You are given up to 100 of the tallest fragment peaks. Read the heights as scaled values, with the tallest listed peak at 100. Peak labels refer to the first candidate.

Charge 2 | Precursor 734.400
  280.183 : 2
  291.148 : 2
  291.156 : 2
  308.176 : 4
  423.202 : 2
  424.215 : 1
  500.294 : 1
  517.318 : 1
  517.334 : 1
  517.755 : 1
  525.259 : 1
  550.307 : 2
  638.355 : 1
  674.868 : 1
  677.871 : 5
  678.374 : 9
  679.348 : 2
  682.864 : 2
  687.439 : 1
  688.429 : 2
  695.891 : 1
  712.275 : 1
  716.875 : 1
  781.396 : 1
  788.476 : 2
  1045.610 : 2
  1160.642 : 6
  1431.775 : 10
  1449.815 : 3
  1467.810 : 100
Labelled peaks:
517.318	y4
788.476	y7
1045.610	y9
1160.642	y10
677.871	y11²⁺
308.176	b2
423.202	b3
781.396	b6
500.294	y4-NH3
638.355	b11-H2O²⁺
280.183	a2
1467.810	precursor
Call: LH[Carbamidomethyl]DKETGITQLR [40%] or another sequence or form [60%]
Measured neutral mass: 1466.785 Da

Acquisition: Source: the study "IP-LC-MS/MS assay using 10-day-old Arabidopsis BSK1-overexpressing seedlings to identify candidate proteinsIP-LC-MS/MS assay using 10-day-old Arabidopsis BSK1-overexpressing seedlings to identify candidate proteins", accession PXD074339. organism=Arabidopsis thaliana. Conditions of this sample: material: seedlings; time: 10 days; extract: anti-GFP immunoprecipitation. Proteins were cut into peptides with trypsin. Instrument: timsTOF Pro, CID.